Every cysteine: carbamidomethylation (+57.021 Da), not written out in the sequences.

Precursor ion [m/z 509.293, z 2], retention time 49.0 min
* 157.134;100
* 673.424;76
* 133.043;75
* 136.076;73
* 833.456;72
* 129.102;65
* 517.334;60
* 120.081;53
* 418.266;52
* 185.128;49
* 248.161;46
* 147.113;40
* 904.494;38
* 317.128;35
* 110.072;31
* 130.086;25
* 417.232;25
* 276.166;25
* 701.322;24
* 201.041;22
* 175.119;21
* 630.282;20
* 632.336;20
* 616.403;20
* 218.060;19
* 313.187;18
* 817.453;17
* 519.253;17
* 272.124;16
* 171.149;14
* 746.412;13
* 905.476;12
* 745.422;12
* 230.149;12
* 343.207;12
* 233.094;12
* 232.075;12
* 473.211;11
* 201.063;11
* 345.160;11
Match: LACGVVGITK [0.99]
Modifications: only the fixed ones | Formula: C44H80N12O13S | Monoisotopic mass: 1016.5689 Da | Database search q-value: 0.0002 | Protein: Superoxide dismutase [Cu-Zn] (A0A076G467) | Protein positions: 143-152 | Species: Tenebrio molitor | Precursor neutral mass: 1016.571 Da | Order not fixed by the main ion series: G7-I8
Peak annotations:
147.113 → y(1)
248.161 → y(2)
418.266 → y(4)
517.334 → y(5)
616.403 → y(6)
673.424 → y(7)
833.456 → y(8)
417.232 → y(8)^2
904.494 → y(9)
185.128 → b(2)
345.160 → b(3)
129.102 → y(1)-H2O
130.086 → y(1)-NH3
230.149 → y(2)-H2O
157.134 → a(2)
218.060 → int(CG)
232.075 → int(AC)
313.187 → int(GVVG)
317.128 → int(CGV)
133.043 → immonium C(cam)

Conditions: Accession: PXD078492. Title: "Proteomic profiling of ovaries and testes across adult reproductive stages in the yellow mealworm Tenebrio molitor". organism=Tenebrio molitor. Sample details: material: ovary; time: 1 days post-eclosion. The protein sample was treated with trypsin for digestion. Instrument = Q Exactive HF; fragmentation = HCD.